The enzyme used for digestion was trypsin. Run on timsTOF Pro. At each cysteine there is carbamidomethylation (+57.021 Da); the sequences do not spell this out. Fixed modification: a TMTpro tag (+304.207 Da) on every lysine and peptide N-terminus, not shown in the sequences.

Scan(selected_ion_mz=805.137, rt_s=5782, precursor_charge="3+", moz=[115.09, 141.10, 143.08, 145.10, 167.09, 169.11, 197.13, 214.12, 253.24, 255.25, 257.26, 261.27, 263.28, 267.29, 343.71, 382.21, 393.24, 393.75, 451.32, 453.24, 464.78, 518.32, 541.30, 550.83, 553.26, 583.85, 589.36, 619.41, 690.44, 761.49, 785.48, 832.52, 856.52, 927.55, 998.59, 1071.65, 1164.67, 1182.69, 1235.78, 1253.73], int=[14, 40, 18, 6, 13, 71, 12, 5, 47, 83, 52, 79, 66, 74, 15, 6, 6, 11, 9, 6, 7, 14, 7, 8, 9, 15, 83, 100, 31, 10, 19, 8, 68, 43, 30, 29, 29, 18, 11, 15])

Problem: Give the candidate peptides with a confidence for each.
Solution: AAAAPVAAATTAAPAAAAAPAK
Confidence in the match: secure, 99%

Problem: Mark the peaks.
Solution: y1+ at 451.32 | y3+ at 619.41 | y4+ at 690.44 | y5+ at 761.49 | y6+ at 832.52 | y9+ at 1071.65 | b3+ at 518.32 | b4+ at 589.36 | b6+ at 785.48 | b7+ at 856.52 | b8+ at 927.55 | b9+ at 998.59 | b12-H2O+ at 1253.73 | int(AA) at 143.08 | int(PV) at 197.13 | int(PAAAA) at 382.21 | int(PAAAAA) at 453.24

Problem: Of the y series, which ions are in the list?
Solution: y1, y3, y4, y5, y6 and y9.

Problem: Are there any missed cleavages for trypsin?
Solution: There are none.